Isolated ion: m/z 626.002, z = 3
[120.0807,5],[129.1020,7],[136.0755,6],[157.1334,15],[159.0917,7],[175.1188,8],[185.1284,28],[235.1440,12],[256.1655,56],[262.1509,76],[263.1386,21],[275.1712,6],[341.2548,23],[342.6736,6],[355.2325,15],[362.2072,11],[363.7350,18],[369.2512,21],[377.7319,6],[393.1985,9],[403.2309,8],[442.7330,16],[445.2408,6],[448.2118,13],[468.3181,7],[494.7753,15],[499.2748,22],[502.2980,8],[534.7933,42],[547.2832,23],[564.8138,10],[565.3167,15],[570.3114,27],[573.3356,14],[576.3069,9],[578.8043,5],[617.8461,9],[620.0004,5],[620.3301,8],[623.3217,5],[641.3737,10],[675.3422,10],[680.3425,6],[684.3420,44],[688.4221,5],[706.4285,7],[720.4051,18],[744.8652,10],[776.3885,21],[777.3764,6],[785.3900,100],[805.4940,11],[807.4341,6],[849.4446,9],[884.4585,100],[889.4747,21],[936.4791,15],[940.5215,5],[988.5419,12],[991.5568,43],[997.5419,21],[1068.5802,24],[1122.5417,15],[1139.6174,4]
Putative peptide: RLKNELGESEFAVQGAK (confidence 90%)
PTMs: none; Formula: C81H134N24O27; Theoretical neutral mass: 1874.9850 Da; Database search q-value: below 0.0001; Protein: HlyD family efflux transporter periplasmic adaptor subunit (Amuc_0694, B2UPZ6); Observed mass: 1874.984 Da; Order not shown by the fragments: R1-E5, G7-E8, G15-K17
Explained peaks:
[120.0807,5] imm F,[129.1020,7] y1-18,[136.0755,6] ?,[157.1334,15] ?,[159.0917,7] ?,[175.1188,8] ?,[185.1284,28] ?,[235.1440,12] ?,[256.1655,56] ?,[262.1509,76] ?,[263.1386,21] ?,[275.1712,6] y3,[341.2548,23] ?,[342.6736,6] ?,[355.2325,15] ?,[362.2072,11] ?,[363.7350,18] ?,[369.2512,21] ?,[377.7319,6] b6^2+,[393.1985,9] ?,[403.2309,8] y4,[442.7330,16] ?,[445.2408,6] ?,[448.2118,13] ?,[468.3181,7] ?,[494.7753,15] ?,[499.2748,22] ?,[502.2980,8] y5,[534.7933,42] ?,[547.2832,23] ?,[564.8138,10] ?,[565.3167,15] ?,[570.3114,27] ?,[573.3356,14] y6,[576.3069,9] ?,[578.8043,5] b10^2+,[617.8461,9] ?,[620.0004,5] parent-18^3+,[620.3301,8] parent-17^3+,[623.3217,5] ?,[641.3737,10] b5,[675.3422,10] ?,[680.3425,6] ?,[684.3420,44] ?,[688.4221,5] ?,[706.4285,7] ?,[720.4051,18] y7,[744.8652,10] ?,[776.3885,21] ?,[777.3764,6] ?,[785.3900,100] ?,[805.4940,11] ?,[807.4341,6] ?,[849.4446,9] y8,[884.4585,100] ?,[889.4747,21] ?,[936.4791,15] y9,[940.5215,5] b8,[988.5419,12] ?,[991.5568,43] ?,[997.5419,21] ?,[1068.5802,24] ?,[1122.5417,15] y11,[1139.6174,4] ?
Probably mixed in: LAAIVTHVADSR (2+, m/z 626.86): y1 = 175.1188; b2 = 185.1284; b3 = 256.1655; y2 = 262.1509; b4 = 369.2512; y4 = 448.2118; b5 = 468.3181; y5 = 547.2832; y6 = 684.3420; b7 = 706.4285; y7 = 785.3900; b8 = 805.4940; y8 = 884.4585; b10 = 991.5568; y9 = 997.5419; y10 = 1068.5802; y11 = 1139.6174

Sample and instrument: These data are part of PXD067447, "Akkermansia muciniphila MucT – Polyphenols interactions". Organism of origin: Akkermansia muciniphila ATCC BAA-835. Experimental condition: strain: MucT (ATCC BAA-835); material: cells; medium: basal medium; treatment: vehicle control; time: 12 h. Digestion enzyme: trypsin. Peptides were fragmented with HCD and the spectra were recorded on Orbitrap Exploris 480.